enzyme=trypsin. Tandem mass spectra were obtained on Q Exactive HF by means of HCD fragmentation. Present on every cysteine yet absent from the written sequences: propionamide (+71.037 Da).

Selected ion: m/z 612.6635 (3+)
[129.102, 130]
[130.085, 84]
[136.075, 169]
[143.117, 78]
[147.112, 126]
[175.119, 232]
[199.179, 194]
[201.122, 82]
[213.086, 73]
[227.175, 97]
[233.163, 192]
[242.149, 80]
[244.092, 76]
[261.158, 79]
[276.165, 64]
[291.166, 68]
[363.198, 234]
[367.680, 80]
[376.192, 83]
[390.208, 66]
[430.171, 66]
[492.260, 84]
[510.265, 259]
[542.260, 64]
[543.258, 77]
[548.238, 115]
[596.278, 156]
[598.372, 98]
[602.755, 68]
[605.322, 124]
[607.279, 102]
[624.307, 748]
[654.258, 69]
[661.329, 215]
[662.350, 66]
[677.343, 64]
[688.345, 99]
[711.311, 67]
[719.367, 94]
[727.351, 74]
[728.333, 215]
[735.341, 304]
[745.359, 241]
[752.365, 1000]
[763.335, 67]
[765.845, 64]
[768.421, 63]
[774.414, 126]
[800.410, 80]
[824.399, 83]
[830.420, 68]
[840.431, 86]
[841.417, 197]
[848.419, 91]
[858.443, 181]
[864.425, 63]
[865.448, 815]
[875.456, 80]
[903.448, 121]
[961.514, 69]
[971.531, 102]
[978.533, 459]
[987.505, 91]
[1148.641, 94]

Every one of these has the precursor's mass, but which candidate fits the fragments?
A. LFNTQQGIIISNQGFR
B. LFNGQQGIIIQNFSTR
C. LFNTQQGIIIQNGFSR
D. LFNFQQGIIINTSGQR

Choose B, LFNGQQGIIIQNFSTR.

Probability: 0.99
Interpreted peaks: y(6) (752.365) | y(7) (865.448) | y(5) (624.307) | y(8) (978.533) | y(6)-NH3 (735.341) | y(4) (510.265) | b(7) (745.359) | y(3) (363.198) | y(1) (175.119) | b(7)-NH3 (728.333) | b(8)-NH3 (841.417) | int. II-CO (199.179) | a(2) (233.163) | b(8) (858.443) | b(9) (971.531) | y(5)-NH3 (607.279) | b(6) (688.345) | int. II (227.175) | y(10) (1148.641) | y(7)-NH3 (848.419) | b(8)-H2O (840.431) | int. IQ (242.149) | y(6)-H2O++ (367.680) | b(2) (261.158) | b(5)-NH3 (543.258) | b(7)-H2O (727.351) | y(8)-NH3 (961.514) | y(2) (276.165)